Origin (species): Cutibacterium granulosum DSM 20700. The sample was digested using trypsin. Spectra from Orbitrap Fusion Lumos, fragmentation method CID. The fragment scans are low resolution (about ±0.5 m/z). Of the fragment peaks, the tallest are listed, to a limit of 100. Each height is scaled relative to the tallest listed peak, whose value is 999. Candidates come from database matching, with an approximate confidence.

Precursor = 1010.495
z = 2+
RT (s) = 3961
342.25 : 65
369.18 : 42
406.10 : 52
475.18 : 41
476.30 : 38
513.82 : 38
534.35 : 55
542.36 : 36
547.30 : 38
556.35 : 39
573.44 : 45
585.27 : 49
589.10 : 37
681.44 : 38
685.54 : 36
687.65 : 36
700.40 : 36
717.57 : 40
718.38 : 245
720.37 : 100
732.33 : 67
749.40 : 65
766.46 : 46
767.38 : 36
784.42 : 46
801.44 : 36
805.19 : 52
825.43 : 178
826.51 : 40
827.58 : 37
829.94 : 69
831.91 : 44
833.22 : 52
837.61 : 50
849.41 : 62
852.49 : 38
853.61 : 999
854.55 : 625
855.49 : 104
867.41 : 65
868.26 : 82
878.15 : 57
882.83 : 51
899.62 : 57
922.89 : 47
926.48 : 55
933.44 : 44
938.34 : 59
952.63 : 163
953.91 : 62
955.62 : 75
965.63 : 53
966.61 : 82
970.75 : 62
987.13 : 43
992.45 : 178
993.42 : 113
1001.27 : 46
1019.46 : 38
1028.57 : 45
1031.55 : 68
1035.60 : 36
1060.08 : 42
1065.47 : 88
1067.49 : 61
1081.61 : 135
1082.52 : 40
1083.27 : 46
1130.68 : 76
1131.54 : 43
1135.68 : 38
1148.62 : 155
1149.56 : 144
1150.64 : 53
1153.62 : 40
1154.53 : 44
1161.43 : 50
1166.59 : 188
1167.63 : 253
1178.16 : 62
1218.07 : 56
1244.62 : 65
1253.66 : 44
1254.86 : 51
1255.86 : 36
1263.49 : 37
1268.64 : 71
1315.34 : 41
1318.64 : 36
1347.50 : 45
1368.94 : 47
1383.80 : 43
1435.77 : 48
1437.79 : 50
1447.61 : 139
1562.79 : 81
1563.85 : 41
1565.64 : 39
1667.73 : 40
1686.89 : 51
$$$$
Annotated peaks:
y6+	720.37
y7+ +F	867.41
y8+ +V	966.61
y9+ +V	1065.47
y13+	1447.61
y14+ +D	1562.79
b5+	573.44
b9+	955.62
b11+ +VV	1153.62
y7-H2O+	849.41
b5-NH3+	556.35
b9-NH3+	938.34
b11-H2O+	1135.68
y14+ 13C	1563.85
Sequence: QDTLDPADVVVFNTC(+57.02)AVR
ID confidence: 0.90
Molecular formula: C86H138N24O30S | Theoretical neutral mass: 2018.9731 Da | Bond coverage: 6 of 17 | From protein: tRNA-2-methylthio-N(6)-dimethylallyladenosine synthase (miaB, U1FGE4) | Protein positions: 41-58 | Species: Cutibacterium granulosum | Observed mass: 2018.975 Da | Order not fixed by the main ion series: Q1-L4, P6-V9, N13-R18